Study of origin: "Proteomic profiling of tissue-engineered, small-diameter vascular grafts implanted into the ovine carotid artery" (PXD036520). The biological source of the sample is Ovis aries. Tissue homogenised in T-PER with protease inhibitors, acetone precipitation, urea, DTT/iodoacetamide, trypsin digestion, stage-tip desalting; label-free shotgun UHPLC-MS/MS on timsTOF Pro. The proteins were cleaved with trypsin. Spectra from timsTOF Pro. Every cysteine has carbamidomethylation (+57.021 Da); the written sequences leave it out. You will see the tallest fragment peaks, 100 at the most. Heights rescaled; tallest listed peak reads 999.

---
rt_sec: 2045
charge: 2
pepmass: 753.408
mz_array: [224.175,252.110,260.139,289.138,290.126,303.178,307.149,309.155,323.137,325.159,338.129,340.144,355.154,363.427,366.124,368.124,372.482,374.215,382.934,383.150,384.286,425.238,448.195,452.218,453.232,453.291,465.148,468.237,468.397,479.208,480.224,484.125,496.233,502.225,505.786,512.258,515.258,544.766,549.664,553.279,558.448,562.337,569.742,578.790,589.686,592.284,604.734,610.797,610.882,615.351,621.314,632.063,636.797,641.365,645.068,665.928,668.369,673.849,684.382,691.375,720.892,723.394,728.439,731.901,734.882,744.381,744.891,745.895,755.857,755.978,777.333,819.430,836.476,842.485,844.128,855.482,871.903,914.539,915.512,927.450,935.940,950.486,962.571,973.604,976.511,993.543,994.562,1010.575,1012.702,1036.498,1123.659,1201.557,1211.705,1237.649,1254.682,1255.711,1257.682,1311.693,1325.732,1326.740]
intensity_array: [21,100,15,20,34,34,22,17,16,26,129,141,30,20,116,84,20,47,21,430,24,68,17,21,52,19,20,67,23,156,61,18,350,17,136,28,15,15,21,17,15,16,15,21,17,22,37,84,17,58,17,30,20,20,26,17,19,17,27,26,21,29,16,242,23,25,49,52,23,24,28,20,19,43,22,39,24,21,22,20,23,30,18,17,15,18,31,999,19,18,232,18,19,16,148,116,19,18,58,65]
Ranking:
1. [Carbamyl]-HAMLPANLIQAQR (prob. 90%)
Mods: carbamylation on the N-terminus; Monoisotopic mass: 1504.7933 Da; Share of listed intensity explained: 48%; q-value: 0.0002; Order taken from the database: P5-A6, I9-Q10, Q12-R13
Labelled peaks:
b2 252.11
y2 303.18
a3 355.15
y3 374.22
b3 383.15
a4 468.24
b4 496.23
y9++ 505.79
y10++ 562.34
y5 615.35
y6 728.44
parent-NH3++ 744.89
y7 842.49
y9-NH3 993.54
y9 1010.58
y10 1123.66
y12 1325.73
y12 isotope 1326.74